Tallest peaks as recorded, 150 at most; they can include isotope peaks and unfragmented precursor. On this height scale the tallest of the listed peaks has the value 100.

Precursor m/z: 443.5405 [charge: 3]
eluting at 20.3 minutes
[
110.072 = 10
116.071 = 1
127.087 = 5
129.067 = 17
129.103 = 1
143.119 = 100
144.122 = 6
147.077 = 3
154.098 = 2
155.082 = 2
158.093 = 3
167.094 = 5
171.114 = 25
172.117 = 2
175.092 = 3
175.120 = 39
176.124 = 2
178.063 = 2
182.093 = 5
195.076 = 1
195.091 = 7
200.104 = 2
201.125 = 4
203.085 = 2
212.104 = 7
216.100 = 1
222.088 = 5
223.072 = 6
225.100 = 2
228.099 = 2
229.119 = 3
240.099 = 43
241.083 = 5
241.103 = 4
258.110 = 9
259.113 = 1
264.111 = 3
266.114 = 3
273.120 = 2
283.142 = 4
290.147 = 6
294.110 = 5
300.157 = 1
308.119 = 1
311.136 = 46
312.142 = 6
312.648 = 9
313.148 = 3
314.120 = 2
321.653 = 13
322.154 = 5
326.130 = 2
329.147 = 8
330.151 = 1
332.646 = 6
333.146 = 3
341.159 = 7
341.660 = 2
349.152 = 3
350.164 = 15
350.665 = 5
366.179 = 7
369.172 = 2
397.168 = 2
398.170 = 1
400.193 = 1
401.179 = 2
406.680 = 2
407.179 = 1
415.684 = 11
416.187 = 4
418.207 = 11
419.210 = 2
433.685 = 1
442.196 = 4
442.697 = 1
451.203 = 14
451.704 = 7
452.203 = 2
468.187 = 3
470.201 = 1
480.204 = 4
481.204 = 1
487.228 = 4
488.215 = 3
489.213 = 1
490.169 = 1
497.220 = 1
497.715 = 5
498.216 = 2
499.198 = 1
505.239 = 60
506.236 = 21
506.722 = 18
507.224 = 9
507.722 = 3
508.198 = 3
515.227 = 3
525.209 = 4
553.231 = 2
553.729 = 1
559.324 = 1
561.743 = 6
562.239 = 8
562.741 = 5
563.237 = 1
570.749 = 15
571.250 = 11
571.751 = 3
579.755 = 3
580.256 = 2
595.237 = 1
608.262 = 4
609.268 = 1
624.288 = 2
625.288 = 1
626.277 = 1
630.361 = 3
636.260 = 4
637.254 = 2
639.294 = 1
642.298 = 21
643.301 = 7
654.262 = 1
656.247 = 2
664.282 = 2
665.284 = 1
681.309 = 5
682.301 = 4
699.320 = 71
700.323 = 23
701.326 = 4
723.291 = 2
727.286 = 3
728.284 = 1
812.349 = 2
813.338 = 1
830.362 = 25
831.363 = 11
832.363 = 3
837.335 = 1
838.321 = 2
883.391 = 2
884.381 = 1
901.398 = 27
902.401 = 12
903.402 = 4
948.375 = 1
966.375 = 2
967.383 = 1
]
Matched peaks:
m/z 110.072: imm(H)
m/z 143.119: a2
m/z 144.122: a2 iso1
m/z 158.093: y1-NH3
m/z 167.094: internal GH-CO
m/z 171.114: b2
m/z 172.117: b2 iso1
m/z 175.092: internal AM-CO
m/z 175.120: y1
m/z 176.124: y1 iso1
m/z 195.091: internal GH
m/z 200.104: internal QA
m/z 201.125: internal VE-CO
m/z 203.085: internal AM
m/z 216.100: internal SQ
m/z 225.100: internal HS
m/z 229.119: internal VE
m/z 240.099: internal EQ-H2O
m/z 241.103: internal EQ-H2O iso1
m/z 258.110: internal EQ
m/z 259.113: internal EQ iso1
m/z 273.120: y2-NH3
m/z 290.147: y2
m/z 300.157: b3
m/z 311.136: internal EQA-H2O
m/z 312.142: internal EQA-H2O iso1
m/z 312.648: y5-H2O++
m/z 313.148: y5-H2O++ iso1
m/z 321.653: y5++
m/z 322.154: y5++ iso1
m/z 326.130: internal MGH
m/z 329.147: internal EQA
m/z 330.151: internal EQA iso1
m/z 341.159: y6-H2O++
m/z 341.660: y6-H2O++ iso1
m/z 350.164: y6++
m/z 350.665: y6++ iso1
m/z 397.168: internal AMGH
m/z 398.170: internal AMGH iso1
m/z 400.193: y3-H2O
m/z 401.179: y3-NH3
m/z 406.680: y7-H2O++
m/z 407.179: y7-H2O++ iso1
m/z 415.684: y7++
m/z 416.187: y7++ iso1
m/z 418.207: y3
m/z 419.210: y3 iso1
m/z 451.203: y8++
m/z 451.704: y8++ iso1
m/z 452.203: y8++ iso2
m/z 468.187: internal HSQD
m/z 487.228: y4-H2O
m/z 488.215: y4-NH3
m/z 505.239: y4
m/z 506.722: y9-NH3++
m/z 507.224: y9-NH3++ iso1
m/z 507.722: y9-NH3++ iso2
m/z 570.749: y10-H2O++
m/z 571.250: y10-H2O++ iso1
m/z 571.751: y10-H2O++ iso2
m/z 579.755: y10++
m/z 580.256: y10++ iso1
m/z 624.288: y5-H2O
m/z 625.288: y5-H2O iso1
m/z 642.298: y5
m/z 643.301: y5 iso1
m/z 681.309: y6-H2O
m/z 699.320: y6
m/z 700.323: y6 iso1
m/z 701.326: y6 iso2
m/z 812.349: y7-H2O
m/z 813.338: y7-NH3
m/z 830.362: y7
m/z 831.363: y7 iso1
m/z 832.363: y7 iso2
m/z 883.391: y8-H2O
m/z 901.398: y8
m/z 902.401: y8 iso1
m/z 903.402: y8 iso2
First choice: AVEQAMGHSQDR
Match confidence: 99%
Modified residues: none
Calculated mass: 1327.5939 Da
Error: +4.3 ppm
Bond coverage: 10 of 11
Protein match: Leucine-rich repeat-containing protein 45 (LRRC45, Q96CN5)
Organism: Homo sapiens
Order taken from the database: A1-V2

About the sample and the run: The origin of the sample is Homo sapiens. Digested with trypsin. Precursor fragmentation: HCD.